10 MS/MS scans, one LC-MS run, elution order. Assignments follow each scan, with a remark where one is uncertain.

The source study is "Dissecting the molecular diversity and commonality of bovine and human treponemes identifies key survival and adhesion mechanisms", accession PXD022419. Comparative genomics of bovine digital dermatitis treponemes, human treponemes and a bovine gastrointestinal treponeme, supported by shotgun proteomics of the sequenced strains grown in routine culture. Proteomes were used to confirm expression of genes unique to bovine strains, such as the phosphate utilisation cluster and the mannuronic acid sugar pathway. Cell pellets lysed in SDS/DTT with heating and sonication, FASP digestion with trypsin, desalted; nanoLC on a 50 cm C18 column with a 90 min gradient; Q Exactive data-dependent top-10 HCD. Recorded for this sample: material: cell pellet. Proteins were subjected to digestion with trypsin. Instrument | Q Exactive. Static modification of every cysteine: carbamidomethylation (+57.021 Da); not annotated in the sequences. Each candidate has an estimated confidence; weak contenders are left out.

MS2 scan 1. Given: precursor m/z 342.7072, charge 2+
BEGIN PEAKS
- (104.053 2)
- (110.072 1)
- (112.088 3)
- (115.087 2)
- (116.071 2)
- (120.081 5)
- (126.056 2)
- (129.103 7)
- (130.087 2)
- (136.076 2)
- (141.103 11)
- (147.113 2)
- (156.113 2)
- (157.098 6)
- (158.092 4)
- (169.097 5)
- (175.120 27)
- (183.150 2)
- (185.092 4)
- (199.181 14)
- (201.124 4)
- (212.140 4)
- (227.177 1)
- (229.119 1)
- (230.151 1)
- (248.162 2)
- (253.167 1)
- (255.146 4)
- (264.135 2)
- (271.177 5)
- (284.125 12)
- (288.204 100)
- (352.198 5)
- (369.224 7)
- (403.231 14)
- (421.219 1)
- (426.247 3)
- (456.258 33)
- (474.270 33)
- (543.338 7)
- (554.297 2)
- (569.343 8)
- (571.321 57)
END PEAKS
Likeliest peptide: not identified

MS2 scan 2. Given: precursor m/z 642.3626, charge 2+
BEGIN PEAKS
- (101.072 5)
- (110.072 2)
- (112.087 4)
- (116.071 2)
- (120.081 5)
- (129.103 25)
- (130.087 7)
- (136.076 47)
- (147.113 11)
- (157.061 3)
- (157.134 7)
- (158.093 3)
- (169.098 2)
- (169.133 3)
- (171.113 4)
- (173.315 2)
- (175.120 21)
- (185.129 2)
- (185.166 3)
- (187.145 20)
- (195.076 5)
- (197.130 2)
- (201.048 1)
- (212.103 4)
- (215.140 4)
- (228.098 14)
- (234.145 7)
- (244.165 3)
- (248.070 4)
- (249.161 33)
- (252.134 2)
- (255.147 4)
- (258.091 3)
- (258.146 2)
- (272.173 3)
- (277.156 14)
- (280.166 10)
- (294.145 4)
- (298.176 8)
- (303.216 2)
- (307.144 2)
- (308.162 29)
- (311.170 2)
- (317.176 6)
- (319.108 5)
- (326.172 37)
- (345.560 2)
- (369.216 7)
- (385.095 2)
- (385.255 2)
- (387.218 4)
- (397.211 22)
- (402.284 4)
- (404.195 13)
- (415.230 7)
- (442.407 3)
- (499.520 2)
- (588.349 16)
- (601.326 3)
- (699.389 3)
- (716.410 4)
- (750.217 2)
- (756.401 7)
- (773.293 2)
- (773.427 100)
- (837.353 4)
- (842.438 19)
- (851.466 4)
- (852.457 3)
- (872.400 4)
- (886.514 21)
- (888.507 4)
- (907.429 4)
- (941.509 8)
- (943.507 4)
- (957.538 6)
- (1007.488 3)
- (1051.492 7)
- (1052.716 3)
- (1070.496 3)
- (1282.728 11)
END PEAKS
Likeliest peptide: unidentified

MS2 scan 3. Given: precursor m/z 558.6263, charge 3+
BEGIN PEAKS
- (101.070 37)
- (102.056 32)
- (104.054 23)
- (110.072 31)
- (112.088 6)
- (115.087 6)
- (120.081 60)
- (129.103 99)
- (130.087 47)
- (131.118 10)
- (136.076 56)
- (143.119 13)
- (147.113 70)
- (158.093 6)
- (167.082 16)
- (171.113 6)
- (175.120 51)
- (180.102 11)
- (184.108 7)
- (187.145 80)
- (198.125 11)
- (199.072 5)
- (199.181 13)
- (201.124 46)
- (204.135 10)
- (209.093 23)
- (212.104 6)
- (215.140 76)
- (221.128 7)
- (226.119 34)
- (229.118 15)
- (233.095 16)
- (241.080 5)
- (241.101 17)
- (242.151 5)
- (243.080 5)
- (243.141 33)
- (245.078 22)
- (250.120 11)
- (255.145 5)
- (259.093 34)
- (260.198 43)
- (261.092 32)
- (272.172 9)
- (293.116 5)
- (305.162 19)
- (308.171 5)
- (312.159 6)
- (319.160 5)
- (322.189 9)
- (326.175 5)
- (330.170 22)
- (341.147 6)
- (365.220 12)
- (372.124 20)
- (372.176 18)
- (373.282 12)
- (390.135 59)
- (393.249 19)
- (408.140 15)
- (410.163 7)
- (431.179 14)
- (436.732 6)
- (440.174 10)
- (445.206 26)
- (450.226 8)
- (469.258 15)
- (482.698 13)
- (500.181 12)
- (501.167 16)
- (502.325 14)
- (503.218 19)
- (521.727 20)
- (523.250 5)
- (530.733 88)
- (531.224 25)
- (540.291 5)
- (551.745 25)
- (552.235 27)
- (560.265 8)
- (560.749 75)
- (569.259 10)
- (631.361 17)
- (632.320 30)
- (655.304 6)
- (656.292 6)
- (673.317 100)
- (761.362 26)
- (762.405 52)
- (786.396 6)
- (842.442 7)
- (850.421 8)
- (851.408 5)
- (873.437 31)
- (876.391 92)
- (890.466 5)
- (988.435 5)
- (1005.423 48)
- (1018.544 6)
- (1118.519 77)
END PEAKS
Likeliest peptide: unassigned
Several fragments fit a peptide of similar m/z: NKSDLDLQMEEIIK (3+), giving y1 147.11, y2 260.20, y3 373.28, b4 445.21, y4 502.33, b6 673.32, y6 762.41, b7 786.40, y7 890.47

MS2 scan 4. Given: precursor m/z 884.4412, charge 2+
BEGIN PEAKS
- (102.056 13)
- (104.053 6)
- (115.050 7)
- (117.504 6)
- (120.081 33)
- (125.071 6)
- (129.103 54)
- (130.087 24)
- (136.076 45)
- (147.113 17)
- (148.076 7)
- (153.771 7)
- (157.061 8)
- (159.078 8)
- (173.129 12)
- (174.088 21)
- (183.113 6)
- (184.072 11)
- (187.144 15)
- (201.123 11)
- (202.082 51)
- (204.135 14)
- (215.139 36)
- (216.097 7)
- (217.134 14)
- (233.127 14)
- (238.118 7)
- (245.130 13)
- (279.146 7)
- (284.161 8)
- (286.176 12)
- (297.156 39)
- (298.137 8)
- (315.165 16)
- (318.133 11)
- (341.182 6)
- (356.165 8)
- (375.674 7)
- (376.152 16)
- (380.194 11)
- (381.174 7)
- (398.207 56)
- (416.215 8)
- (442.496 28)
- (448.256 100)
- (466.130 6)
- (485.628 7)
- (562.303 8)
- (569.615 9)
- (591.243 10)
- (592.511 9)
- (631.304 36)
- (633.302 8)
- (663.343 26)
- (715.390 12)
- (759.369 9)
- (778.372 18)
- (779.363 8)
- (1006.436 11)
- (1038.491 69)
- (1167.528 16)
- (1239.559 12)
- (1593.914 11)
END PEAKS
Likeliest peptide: no peptide assigned
Several fragments fit a peptide of similar m/z: NSITLAEPYDTNPFGK (2+), giving y1 147.11, b2 202.08, y2 204.14, b3 315.17, b4 416.22, y4 448.26, y6 663.34, y7 778.37, y9 1038.49, y10 1167.53

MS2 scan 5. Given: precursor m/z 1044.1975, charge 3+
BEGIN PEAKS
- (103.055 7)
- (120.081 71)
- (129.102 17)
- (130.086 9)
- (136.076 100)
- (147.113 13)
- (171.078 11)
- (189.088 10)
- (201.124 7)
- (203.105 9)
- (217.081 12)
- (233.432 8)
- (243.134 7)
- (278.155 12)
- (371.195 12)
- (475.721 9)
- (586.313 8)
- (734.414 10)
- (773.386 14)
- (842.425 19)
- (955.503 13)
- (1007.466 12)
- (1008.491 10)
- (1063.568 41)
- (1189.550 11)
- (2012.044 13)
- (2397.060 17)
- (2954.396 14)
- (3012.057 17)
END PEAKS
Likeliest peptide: LDDKIQEILSEYGFSTDISLETLELMK (confidence 0.60)
Identified fragments:
immonium Y	136.08
immonium F	120.08
y9	1063.57
b7	842.43
y1-H2O	129.10
b8	955.50
y1	147.11
int. IQE	371.20
y2	278.16
int. SE	217.08
int. ST-H2O	171.08
y6	734.41
int. ST	189.09
y1-NH3	130.09
int. EI	243.13
a2	201.12

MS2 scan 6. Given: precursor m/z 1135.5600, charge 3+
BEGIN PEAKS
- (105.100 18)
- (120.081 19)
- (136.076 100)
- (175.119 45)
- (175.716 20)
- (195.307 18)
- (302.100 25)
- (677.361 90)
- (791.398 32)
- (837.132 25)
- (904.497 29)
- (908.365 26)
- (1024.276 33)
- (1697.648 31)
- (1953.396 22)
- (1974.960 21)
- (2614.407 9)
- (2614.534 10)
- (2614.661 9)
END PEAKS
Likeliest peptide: LFGSDTDGDLLVDEGVAYQLYTQLNPYLER (confidence 0.60)
Identified fragments:
immonium Y	136.08
y5	677.36
y1	175.12
y6	791.40
y7	904.50
b9	908.37
int. DEG	302.10
immonium F	120.08

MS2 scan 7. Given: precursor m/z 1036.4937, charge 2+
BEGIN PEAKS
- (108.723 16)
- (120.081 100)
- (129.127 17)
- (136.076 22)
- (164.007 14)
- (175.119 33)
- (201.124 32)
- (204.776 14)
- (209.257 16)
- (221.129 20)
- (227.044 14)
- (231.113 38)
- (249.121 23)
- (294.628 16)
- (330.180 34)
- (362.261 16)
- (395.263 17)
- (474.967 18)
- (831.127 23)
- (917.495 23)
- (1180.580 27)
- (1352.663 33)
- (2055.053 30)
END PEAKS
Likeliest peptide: no confident match

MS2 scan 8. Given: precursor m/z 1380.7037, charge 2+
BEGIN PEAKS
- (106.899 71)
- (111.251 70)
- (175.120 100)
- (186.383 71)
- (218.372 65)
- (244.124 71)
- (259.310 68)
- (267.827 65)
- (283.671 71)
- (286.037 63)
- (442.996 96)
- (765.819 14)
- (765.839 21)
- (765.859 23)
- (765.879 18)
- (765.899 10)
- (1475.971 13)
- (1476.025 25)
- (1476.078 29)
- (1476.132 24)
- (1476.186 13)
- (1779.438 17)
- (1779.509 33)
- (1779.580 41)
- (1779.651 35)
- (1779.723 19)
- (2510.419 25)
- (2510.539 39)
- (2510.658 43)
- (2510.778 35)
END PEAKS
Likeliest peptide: not identified

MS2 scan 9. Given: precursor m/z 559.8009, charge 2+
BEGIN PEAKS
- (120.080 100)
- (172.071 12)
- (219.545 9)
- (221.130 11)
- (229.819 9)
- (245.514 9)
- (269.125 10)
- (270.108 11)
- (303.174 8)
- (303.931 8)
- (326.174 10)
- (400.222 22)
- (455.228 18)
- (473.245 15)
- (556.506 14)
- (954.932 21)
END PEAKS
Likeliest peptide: [-17.0265]-QLTFVFPGNI (confidence 0.70)
Identified fragments:
immonium F	120.08
y4	400.22
b4-H2O	455.23
b4	473.25
int. GN	172.07
b3	326.17
int. PGN	269.13

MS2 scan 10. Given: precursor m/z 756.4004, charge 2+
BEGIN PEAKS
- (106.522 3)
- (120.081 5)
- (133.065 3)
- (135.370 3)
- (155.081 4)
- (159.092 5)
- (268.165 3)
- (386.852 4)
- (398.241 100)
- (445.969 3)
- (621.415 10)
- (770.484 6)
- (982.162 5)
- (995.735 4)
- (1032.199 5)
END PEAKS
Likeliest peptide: QLRTIM[+15.9949]GLDFSSK (confidence 0.35)
Identified fragments:
immonium F	120.08